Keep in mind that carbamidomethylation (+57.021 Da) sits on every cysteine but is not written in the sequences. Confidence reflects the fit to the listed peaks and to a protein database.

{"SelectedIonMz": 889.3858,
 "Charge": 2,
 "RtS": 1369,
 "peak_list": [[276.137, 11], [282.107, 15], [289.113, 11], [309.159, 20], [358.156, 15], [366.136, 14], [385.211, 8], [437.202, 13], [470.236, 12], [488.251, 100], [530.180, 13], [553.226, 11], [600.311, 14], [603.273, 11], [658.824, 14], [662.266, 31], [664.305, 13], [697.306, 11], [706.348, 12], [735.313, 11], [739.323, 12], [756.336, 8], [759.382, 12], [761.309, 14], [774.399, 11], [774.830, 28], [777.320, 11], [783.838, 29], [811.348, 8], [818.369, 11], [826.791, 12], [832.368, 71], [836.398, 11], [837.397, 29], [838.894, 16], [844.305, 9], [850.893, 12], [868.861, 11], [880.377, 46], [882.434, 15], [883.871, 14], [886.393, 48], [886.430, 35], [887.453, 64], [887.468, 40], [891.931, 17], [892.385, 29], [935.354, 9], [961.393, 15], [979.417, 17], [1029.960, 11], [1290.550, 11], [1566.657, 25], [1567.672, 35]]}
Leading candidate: NPPSSSQTSGTMDPTDR
ID confidence: 0.90
Alternatives: none
Mods: none; Formula: C69H112N22O31S; Monoisotopic mass: 1776.7585 Da; Bonds covered: 7 of 16; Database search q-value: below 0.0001; Observed mass: 1776.757 Da; Residues the ladder does not order: S4-T8, G10-M12, P14-R17
Fragment assignments: {"488.25": "y4", "603.27": "y5", "892.39": "y8", "979.42": "y9", "735.31": "y14^2", "1566.66": "y15", "783.84": "y15^2", "832.37": "y16^2", "309.16": "b3", "886.39": "b9", "1290.55": "b13", "470.24": "y4-18", "961.39": "y9-18", "774.83": "y15-18^2", "553.23": "b6-17", "880.38": "precursor-18^2", "1567.67": "y15 M+1"}

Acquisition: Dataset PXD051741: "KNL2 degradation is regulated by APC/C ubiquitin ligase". The sample analysed here came from Arabidopsis thaliana. The protease here was trypsin. Analysis was carried out on maXis.